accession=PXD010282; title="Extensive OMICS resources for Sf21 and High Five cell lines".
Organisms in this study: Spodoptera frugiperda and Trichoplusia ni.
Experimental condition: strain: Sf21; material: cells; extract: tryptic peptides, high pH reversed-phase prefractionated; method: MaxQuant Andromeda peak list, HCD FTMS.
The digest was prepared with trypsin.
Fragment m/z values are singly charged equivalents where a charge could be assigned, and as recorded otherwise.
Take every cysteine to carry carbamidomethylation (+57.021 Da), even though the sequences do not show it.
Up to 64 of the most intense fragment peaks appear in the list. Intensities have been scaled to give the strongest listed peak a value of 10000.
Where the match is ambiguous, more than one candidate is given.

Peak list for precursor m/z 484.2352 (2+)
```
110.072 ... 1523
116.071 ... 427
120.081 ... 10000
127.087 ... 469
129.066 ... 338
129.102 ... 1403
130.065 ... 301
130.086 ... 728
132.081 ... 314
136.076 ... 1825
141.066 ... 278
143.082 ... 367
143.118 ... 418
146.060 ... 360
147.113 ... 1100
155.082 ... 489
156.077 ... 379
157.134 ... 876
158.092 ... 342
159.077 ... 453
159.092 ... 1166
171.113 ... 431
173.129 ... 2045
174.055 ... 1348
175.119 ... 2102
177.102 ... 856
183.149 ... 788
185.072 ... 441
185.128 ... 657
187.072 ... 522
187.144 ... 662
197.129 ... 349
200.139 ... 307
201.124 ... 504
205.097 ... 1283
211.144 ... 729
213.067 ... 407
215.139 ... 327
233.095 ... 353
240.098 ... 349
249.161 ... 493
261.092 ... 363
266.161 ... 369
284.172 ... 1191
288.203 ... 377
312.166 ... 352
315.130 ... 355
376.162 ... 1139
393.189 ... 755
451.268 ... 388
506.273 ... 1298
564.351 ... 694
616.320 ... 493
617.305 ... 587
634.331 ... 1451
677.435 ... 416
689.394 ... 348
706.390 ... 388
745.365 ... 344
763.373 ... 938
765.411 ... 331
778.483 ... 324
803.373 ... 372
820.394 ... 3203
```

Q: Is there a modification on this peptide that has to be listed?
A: Yes, the peptide has dioxidation on W6.

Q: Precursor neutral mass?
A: The expression (m/z − 1.00728) × 2 evaluates to 966.456 Da.

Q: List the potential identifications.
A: FGEQLW[Dioxidation]R (high)

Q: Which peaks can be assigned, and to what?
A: {"imm(F)": 120.081, "y1-NH3": 158.092, "int(GE-CO)": 159.077, "imm(W)": 159.092, "y1": 175.119, "a2": 177.102, "int(GE)": 187.072, "b2": 205.097, "int(GEQ)": 315.130, "y2-NH3": 376.162, "y2": 393.189, "y3": 506.273, "y4-H2O": 616.320, "y4-NH3": 617.305, "y4": 634.331, "y5-H2O": 745.365, "y5": 763.373, "y6-NH3": 803.373, "y6": 820.394}

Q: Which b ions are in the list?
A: b2.

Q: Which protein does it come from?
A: Cullin-associated NEDD8-dissociated protein 1 (LOC118274220, A0A2H1WDM1, Spodoptera frugiperda), residues 247 to 253 (not unique: other genes encoding it, 1).

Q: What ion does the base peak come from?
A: m/z: 120.081 | Ion: imm(F) | Description: the immonium ion of phenylalanine